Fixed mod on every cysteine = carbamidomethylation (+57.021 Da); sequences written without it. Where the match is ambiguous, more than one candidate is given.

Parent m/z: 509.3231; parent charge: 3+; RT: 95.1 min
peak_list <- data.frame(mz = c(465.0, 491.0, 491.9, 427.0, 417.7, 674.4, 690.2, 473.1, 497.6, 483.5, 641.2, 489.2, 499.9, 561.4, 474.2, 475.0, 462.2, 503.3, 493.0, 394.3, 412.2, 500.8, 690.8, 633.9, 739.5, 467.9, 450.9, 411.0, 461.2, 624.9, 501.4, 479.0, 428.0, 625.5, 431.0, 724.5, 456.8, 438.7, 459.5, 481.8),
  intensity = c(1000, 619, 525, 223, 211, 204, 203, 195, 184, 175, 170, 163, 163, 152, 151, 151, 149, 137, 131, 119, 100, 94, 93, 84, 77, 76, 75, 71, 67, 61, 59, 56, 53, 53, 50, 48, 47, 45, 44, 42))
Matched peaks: y5 (561.4) | y6 (674.4) | y7^2+ (394.3) | y9^2+ (501.4) | b7 (739.5) | b8^2+ (427.0) | b9^2+ (483.5) | b12^2+ (633.9)
Peptide: VQLLALTLLETAIK [90%]
Formula: C71H128N16O20 | Theoretical neutral mass: 1524.9491 Da | Backbone bonds with an ion: 5 of 13 | Measured neutral mass: 1524.947 Da | Residues whose order the peaks leave open: V1-A5, L6-T7, E10-A12, I13-K14

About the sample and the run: For digestion, trypsin was used. The method of fragmentation was CID. Fragments were measured at unit resolution, so match them within 0.5 m/z.